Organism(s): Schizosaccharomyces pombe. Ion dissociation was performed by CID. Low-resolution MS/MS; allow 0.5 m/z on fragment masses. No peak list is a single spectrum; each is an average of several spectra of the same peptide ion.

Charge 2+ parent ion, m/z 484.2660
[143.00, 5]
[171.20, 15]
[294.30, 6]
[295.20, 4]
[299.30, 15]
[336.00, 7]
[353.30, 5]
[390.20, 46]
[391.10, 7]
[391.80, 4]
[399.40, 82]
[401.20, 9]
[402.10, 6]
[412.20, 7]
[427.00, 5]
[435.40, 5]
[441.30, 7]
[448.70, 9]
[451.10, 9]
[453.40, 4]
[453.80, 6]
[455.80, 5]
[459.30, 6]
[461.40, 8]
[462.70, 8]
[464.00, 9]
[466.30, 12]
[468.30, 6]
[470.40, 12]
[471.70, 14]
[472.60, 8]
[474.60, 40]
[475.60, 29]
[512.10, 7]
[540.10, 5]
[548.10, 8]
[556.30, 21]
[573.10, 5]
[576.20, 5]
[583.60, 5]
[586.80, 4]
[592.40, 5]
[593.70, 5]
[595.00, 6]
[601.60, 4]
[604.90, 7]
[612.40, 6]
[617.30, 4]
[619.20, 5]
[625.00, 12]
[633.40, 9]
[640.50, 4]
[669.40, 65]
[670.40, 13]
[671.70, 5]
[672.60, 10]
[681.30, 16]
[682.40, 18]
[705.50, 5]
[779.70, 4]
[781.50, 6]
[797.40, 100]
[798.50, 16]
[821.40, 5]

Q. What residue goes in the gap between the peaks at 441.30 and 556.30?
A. That is a gap of 115.00, so it matches aspartate (D) (residue mass 115.03).

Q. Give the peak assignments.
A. 294.30 y2 +FK | 441.30 y3 +F | 556.30 y4 +D | 669.40 y5 +I | 797.40 y6 +Q | 399.40 y6++ | 448.70 y7++ +V | 171.20 b2 +AV | 299.30 b3 +Q | 412.20 b4 +I | 821.40 b7 +DFF | 390.20 y6-H2O++ | 670.40 y5 isotope | 798.50 y6 isotope

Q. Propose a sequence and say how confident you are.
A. AVQIDFFK
Assignment confidence: 99%

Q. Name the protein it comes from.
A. Protein wos2 (wos2, Q11118), residues 60 to 67.

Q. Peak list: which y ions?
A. y2, y3, y4, y5, y6 and y7.

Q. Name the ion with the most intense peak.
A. The identity of the m/z 797.40 peak is y6: the last 6 residues (QIDFFK), charge 1+.

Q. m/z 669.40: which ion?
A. The peak at m/z 669.40 is y5: the last 5 residues (IDFFK), charge 1+.